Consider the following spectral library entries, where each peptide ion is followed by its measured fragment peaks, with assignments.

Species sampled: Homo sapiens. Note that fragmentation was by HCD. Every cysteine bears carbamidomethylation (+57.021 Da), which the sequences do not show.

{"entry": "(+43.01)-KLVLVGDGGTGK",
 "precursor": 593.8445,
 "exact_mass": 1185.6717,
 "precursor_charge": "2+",
 "Mz": [84.0449,84.0813,86.0969,87.0558,102.0551,104.0530,110.0716,120.0808,127.0867,129.0656,129.1022,130.0867,131.1176,136.0755,144.1131,147.1128,172.1146,173.1283,175.1183,185.1645,186.1232,201.1229,204.1343,213.1589,214.1183,217.1366,225.1228,232.1391,240.1702,242.1494,245.1311,257.1968,268.1649,277.1540,285.1917,303.1784,328.1617,341.2547,367.2333,370.2070,384.2599,409.2126,419.2241,480.3182,492.7654,509.2758,528.2736,529.2751,534.2548,591.2719,603.3068,658.3120,690.3408,704.3522,712.4261,771.3911,803.4259,817.4338,872.4338,902.4916,928.4691,943.4795,945.5074,946.4950],
 "height": [114,367,1000,74,83,118,199,105,452,81,376,62,143,176,366,193,79,93,142,155,119,112,75,168,163,383,103,79,654,187,134,285,579,71,286,75,99,44,407,71,253,106,269,69,69,62,93,164,83,590,86,83,618,130,84,109,530,139,109,445,86,189,177,112],
 "ion": ["","imm(K-NH3)","imm(L/I)","","","","","","","","y1-H2O","y1-NH3","","","a1","y1","","","","internal LV-CO","y2-H2O","","y2","internal LV","","","","","","","","a2","b2-NH3","","b2","","","","b3-NH3","","b3","","y5","b4-NH3","","","","","y6","y7","","","y8","","","","y9","","","y10","","","",""]}
Chance of being right: 0.98

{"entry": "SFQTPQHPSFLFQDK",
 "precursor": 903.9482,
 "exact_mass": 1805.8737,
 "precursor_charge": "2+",
 "Mz": [110.0723,115.0873,120.0817,126.0555,129.1033,130.0872,140.0714,144.0816,147.1134,167.0823,175.1196,185.0929,207.1139,209.0936,212.1043,213.0881,226.0831,226.1196,230.1149,235.1061,243.1478,244.0948,252.1354,262.1409,276.1356,303.2157,309.1576,314.1516,335.1845,340.1297,354.1776,363.1759,372.1902,373.1758,390.2025,391.1638,417.2549,420.1910,445.2501,464.2188,489.9580,537.2699,538.2617,650.3547,771.3793,780.3936,782.3975,797.4299,807.4193,808.3708,826.3853,835.4021,884.4548,954.4711,963.4746,981.5087,981.7072,1082.5399,1100.5537,1118.5614,1119.5797,1139.5616,1197.5701,1343.6771],
 "height": [389,44,502,48,264,227,60,45,188,60,186,180,792,43,334,341,127,368,159,230,44,147,45,300,200,164,65,128,52,51,44,300,236,311,141,63,49,44,56,140,41,305,140,145,55,42,55,132,62,53,45,192,149,53,63,1000,48,56,61,143,78,49,67,286],
 "ion": ["imm(H)","","imm(F)","","y1-H2O","y1-NH3","","","y1","internal PS-H2O","","internal PS","a2","","internal QT-H2O","","","internal PQ","internal QT","b2","","internal QD","","y2","internal FQ","","","","","","","","y3-H2O","y3-NH3","y3","internal FQD","","","internal PSFL","b4","","y4","","y5","","y6-NH3","","y6","","b7-H2O","b7","","y7","","","y8","","","y9-H2O","y9","","","","y11"]}
Chance of being right: 0.99

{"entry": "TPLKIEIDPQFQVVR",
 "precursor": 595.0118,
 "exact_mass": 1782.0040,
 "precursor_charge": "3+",
 "Mz": [101.0707,102.0547,110.0707,115.0866,116.0708,120.0810,129.1025,136.0760,147.1127,159.0765,159.1132,171.1132,173.1280,175.1199,185.0928,187.1081,198.1246,199.1080,201.1241,213.0867,215.1393,226.1194,229.1186,274.1882,276.1358,312.1931,324.6990,333.7340,339.2405,373.2563,384.2604,384.7603,405.2422,428.7386,437.2512,440.2866,455.7715,501.3157,504.2919,535.3713,553.3726,581.3768,599.3514,648.3839,682.4133,683.4321,712.4385,759.4182,760.4355,767.5212,776.4430,795.4979,796.5184,797.4481,809.5006,842.9507,856.4954,872.4954,873.4945,892.5421,910.5278,988.5576,1012.6137,1135.6901],
 "height": [102,49,64,234,131,466,214,138,110,64,83,132,48,162,89,57,92,132,59,59,62,245,64,145,75,68,86,87,51,230,57,68,248,315,562,138,117,502,48,54,210,56,101,1000,280,52,54,204,96,51,302,182,68,54,118,87,116,66,443,77,505,87,51,102],
 "ion": ["imm(Q)","imm(E)","","","","imm(F)","","","","","","a2","","y1","internal DP-CO","","internal PQ-CO","b2","internal ID-CO","internal DP","","internal PQ","internal ID","y2","internal QF","b3","y5^2","","internal PLK","y3","","","","y7-NH3^2","y7^2","b4","b8^2","y4","b9^2","","b5","","","y5","b6","","","y6-NH3","","","y6","b7","","","","","","","y7","","b8","","",""]}
Chance of being right: 0.99

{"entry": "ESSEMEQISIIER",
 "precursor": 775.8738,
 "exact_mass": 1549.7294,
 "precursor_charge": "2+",
 "Mz": [126.0559,129.1027,130.0504,136.0764,158.0929,167.0821,170.0455,171.0773,175.1199,181.0618,185.1657,189.0883,199.0723,201.1243,217.0830,233.0962,240.0985,243.0815,243.1345,250.0828,258.1100,261.0914,268.0939,269.1258,286.1046,287.1358,297.1563,304.1154,304.1626,330.1135,341.2194,348.1237,369.1418,372.1240,379.1264,387.1528,389.1498,390.1361,397.1371,400.2224,415.1478,416.1586,417.2476,433.1589,452.1794,510.1661,528.1735,530.3313,546.1883,617.3646,675.2300,712.4384,730.4491,747.3310,840.5004,841.4827,858.5088,952.5099,969.5422,970.5287,987.5509,1118.5923,1247.6401,1334.6577],
 "height": [50,29,35,68,36,37,33,79,308,102,45,68,311,29,225,36,74,51,39,59,38,160,99,30,116,53,33,38,155,59,49,73,32,34,204,34,75,31,169,48,232,43,314,34,41,41,40,192,76,1000,48,31,535,163,89,128,497,40,90,46,566,348,60,49],
 "ion": ["","","","","y1-NH3","","","","y1","","","a2","b2-H2O","internal IS","b2","internal EM-CO","internal EQ-H2O","internal EM-H2O","internal IE","","internal EQ","internal EM","","","b3-H2O","y2-NH3","","b3","y2","internal SEM-H2O","","internal SEM","","internal EME-H2O","","","internal MEQ","internal EME","","y3-NH3","b4-H2O","","y3","b4","","","","y4","b5-H2O","y5","b6-H2O","y6-H2O","y6","","y7-H2O","y7-NH3","y7","","y8-H2O","y8-NH3","y8","y9","y10","y11"]}
Chance of being right: 0.99